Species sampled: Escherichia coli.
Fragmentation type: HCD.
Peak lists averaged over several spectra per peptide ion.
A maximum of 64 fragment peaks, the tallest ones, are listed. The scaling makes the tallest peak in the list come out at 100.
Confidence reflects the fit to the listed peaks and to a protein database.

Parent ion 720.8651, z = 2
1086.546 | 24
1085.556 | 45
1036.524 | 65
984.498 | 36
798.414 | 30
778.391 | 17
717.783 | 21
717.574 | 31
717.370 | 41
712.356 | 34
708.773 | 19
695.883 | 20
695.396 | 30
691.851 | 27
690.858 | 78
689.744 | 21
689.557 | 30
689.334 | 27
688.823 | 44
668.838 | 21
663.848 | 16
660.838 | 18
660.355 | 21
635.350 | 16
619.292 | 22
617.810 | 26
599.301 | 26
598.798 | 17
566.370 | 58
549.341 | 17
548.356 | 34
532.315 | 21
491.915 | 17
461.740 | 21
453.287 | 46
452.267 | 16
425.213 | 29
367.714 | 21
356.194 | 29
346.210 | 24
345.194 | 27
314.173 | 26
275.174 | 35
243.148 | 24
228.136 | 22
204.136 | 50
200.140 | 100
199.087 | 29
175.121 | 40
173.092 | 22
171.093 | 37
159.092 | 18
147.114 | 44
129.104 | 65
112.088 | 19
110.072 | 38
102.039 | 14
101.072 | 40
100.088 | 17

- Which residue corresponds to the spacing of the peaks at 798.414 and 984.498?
  It works out to 186.084, which fits tryptophan (W) (residue mass 186.079).

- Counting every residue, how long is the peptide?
  The peptide is 13 residues long.

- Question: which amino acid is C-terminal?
  It is lysine (K).

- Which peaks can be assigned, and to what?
  y1	147.114
y2	204.136
y3	275.174
y4	346.210
y6	532.315
y8	798.414
y9	984.498
y10	1085.556
y12^2+	663.848
b2	228.136
b3	356.194
y1-H2O	129.104
y11-NH3^2+	598.798
a2	200.140
prec-NH3^2+	712.356
Imm-Q	101.072
Imm-H	110.072
Imm-W	159.092
y10 isotope	1086.546

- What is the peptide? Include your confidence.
  NLQTWHESVAAGK 0.99

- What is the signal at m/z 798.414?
  m/z 798.414 represents y8, namely the last 8 residues (HESVAAGK), charge 1+.

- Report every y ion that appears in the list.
  y1, y2, y3, y4, y6, y8, y9, y10 and y12.